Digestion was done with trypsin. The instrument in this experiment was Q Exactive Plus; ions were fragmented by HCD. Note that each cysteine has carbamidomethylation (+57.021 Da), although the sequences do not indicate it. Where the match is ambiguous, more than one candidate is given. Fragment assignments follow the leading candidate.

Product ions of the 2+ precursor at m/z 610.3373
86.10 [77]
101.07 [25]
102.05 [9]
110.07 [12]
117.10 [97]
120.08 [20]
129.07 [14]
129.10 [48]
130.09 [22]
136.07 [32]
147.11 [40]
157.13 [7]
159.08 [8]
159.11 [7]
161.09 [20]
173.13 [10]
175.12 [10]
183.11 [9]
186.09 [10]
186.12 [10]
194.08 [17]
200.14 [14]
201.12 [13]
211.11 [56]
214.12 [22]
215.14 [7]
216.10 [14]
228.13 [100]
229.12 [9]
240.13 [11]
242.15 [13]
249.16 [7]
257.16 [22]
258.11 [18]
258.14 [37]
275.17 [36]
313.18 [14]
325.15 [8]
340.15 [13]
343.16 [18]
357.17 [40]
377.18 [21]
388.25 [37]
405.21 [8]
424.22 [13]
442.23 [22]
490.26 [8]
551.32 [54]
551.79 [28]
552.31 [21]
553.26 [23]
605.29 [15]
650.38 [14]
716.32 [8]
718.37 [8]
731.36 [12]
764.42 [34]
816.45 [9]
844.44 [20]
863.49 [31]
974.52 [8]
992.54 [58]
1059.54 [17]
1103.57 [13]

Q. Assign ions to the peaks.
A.
mz,ion
147.11,y1
275.17,y2
388.25,y3
551.32,y4
650.38,y5
764.42,y6
863.49,y7
992.54,y8
228.13,b2
357.17,b3
129.10,y1-H2O
130.09,y1-NH3
257.16,y2-H2O
258.14,y2-NH3
974.52,y8-H2O
1103.57,y9-NH3
551.79,y9-H2O++
211.11,b2-NH3
340.15,b3-NH3
553.26,b5-NH3
200.14,a2
186.12,int(VN-CO)
201.12,int(EV-CO)
214.12,int(VN)
229.12,int(EV)
242.15,int(IQ)
258.11,int(QE)
313.18,int(VNV)
325.15,int(EVN-H2O)
343.16,int(EVN)
377.18,int(NVY)
405.21,int(YIQ)
442.23,int(EVNV)
490.26,int(NVYI)
86.10,imm L/I
101.07,imm Q
102.05,imm E
136.07,imm Y

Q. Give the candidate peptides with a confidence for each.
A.
* VQEVNVYIQK (99%)